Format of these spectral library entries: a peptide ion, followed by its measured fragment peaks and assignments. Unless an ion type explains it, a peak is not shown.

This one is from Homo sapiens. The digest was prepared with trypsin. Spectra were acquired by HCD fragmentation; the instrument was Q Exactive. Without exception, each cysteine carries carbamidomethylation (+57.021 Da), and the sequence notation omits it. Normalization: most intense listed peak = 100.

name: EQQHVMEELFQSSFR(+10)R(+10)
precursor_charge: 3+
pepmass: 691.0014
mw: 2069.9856
mz_array: [101.071,102.055,110.072,120.081,185.127,209.139,237.134,240.097,241.080,258.108,261.090,368.155,474.250,505.214,523.226,530.793,562.615,562.951,595.315,604.277,659.834,684.997,725.354,774.890,843.418,898.442,898.936,907.450]
intensity_array: [39.7,28.8,90.8,59.2,56.8,24.3,23.5,51.4,13.3,20.2,9.0,11.6,9.9,17.8,11.6,18.6,16.5,22.6,12.6,7.7,21.1,31.7,100.0,90.8,72.6,9.5,25.3,29.1]
label: ["imm Q","a1+","imm H","imm F","y1+","int(HV-CO)","int(HV)","b2-H2O+","b2-NH3+","b2+","int(ME)","b3-H2O+","y7++","b4-H2O+","b4+","y8++","y13+++","y13+++ M+1","y9++","b5-H2O+","y10++","precursor-H2O+++","y11++","y12++","y13++","y14-H2O++","y14-NH3++","y14++"]
Match confidence: 0.99

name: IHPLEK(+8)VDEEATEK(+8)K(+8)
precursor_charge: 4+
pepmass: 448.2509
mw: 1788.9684
mz_array: [102.055,110.072,137.116,155.128,223.155,251.149,291.235,340.185,420.278,513.948,521.322,592.359,690.385,850.445,965.477]
intensity_array: [35.7,96.5,100.0,19.0,16.9,50.3,16.8,4.6,4.7,2.8,11.5,9.9,3.3,3.7,2.9]
label: ["imm E","imm H","y1-H2O+","y1+","a2+","b2+","y2+","int(PLE)","y3+","y13+++","y4+","y5+","int(PLEK(+8)VD)","y7+","y8+"]
Match confidence: 0.99

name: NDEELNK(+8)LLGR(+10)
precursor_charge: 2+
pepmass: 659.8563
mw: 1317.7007
mz_array: [102.056,185.127,202.082,212.066,213.051,217.082,230.077,241.082,242.149,245.077,251.159,259.092,341.108,342.092,355.233,356.109,359.120,364.243,374.119,416.280,468.316,470.154,471.135,471.793,480.801,488.162,536.320,536.815,545.322,594.322,602.836,604.426,651.345,701.441,718.469,831.552,942.576,960.595,1089.635,1204.658]
intensity_array: [29.3,32.4,40.8,6.7,16.4,9.3,100.0,15.1,73.3,20.0,13.1,21.6,7.7,21.0,70.8,4.3,60.6,7.6,20.5,9.6,72.8,8.0,10.1,8.6,8.8,24.3,16.7,15.8,20.3,4.3,19.6,49.8,22.7,13.1,97.3,82.6,8.6,50.7,33.6,8.4]
label: ["imm E","y1+","a2+","b2-H2O+","b2-NH3+","int(DE-CO)","b2+","int(EE-H2O)","y2+","int(DE)","int(NK(+8))","int(EE)","b3-H2O+","b3-NH3+","y3+","int(DEE-H2O)","b3+","int(LNK(+8))","int(DEE)","y7++","y4+","b4-H2O+","b4-NH3+","y8-H2O++","y8++","b4+","y9-H2O++","y9-NH3++","y9++","y10-NH3++","y10++","y5+","precursor-NH3++","y6-NH3+","y6+","y7+","y8-H2O+","y8+","y9+","y10+"]
Match confidence: 0.99